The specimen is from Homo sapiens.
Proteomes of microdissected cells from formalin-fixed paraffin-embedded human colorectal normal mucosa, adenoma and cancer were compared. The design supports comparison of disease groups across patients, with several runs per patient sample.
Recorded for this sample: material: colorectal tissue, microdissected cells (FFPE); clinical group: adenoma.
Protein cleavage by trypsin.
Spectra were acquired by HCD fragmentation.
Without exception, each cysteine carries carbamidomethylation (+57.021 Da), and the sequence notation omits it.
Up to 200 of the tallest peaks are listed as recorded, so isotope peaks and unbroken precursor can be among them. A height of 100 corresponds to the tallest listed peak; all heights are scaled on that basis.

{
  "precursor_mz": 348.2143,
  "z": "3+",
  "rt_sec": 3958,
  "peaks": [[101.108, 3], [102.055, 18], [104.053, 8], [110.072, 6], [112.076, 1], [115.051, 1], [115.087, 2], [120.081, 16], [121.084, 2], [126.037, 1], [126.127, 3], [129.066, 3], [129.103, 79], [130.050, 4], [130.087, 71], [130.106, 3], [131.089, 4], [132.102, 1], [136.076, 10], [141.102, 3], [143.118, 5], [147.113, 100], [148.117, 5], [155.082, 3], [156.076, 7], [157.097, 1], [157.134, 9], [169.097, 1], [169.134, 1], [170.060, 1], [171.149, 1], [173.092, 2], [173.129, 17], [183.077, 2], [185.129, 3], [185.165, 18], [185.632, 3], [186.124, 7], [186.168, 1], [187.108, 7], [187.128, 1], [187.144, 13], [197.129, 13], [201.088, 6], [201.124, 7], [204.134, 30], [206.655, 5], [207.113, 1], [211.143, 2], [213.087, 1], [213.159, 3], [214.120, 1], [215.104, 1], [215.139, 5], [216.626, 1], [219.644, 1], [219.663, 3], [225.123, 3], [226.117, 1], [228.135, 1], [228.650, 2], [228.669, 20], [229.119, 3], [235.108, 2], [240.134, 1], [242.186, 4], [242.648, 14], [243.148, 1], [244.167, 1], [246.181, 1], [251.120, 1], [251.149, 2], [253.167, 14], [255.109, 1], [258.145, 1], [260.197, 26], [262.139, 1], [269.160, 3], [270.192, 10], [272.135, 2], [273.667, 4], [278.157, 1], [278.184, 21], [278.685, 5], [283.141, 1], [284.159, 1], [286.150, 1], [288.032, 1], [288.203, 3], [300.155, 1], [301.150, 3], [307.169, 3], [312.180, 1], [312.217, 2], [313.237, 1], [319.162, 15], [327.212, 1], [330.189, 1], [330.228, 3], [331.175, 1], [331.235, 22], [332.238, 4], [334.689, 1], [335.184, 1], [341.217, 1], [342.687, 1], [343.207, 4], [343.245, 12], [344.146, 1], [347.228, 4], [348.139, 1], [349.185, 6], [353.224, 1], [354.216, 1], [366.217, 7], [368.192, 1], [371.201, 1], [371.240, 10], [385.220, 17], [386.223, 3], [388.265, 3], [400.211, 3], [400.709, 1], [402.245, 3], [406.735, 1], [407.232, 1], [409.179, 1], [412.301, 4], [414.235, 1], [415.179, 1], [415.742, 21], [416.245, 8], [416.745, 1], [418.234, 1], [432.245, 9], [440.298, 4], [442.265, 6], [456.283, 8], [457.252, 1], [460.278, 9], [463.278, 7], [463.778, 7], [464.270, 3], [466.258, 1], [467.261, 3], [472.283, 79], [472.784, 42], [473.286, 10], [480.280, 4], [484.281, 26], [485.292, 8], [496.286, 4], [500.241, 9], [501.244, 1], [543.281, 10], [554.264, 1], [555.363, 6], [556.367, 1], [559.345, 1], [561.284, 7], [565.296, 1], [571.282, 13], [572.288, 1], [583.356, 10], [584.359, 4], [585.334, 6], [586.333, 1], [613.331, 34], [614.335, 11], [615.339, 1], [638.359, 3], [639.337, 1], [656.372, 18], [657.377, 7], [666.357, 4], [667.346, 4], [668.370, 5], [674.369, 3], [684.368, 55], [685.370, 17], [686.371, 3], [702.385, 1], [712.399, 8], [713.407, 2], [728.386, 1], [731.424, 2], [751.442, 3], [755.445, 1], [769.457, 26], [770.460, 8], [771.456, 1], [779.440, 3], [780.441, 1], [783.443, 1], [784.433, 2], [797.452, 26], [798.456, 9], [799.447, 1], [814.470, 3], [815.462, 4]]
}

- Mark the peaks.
  y_1 147.113
y_2 260.197
y_3 331.235
y_4 460.278
y_5 559.345
y_6 674.369
y_7 2+ 415.742
y_8 2+ 472.283
b_2 213.159
b_4 2+ 242.648
b_5 583.356
b_6 712.399
b_7 783.443
y_1-H2O 129.103
y_1-NH3 130.087
y_2-H2O 242.186
y_4-H2O 442.265
y_7-H2O 2+ 406.735
y_8-H2O 2+ 463.278
b_4-NH3 467.261
a_2 185.165
a_5 555.363
a_7 755.445
int VEA 300.155
int DVE 344.146
int RDV 371.201
int LRD 385.220
Imm-K 101.108
Imm-E 102.055
y_1-H2O isotope 130.106
y_1-NH3 isotope 131.089
y_1 isotope 148.117
a_2 isotope 186.168
b_4 2+ isotope 243.148
y_3 isotope 332.238
int LRD isotope 386.223
y_7 2+ isotope 416.245
y_7 2+ 2nd isotope 416.745
y_8-H2O 2+ isotope 463.778
y_8 2+ isotope 472.784
y_8 2+ 2nd isotope 473.286
a_5 isotope 556.367
b_5 isotope 584.359
b_6 isotope 713.407

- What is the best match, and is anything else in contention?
  VLRDVEALK [high]

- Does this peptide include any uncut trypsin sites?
  1 missed, following R3.

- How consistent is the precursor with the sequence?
  The error is +2.7 ppm relative to the theoretical m/z of 348.2134.

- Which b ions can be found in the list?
  b2, b4, b5, b6 and b7.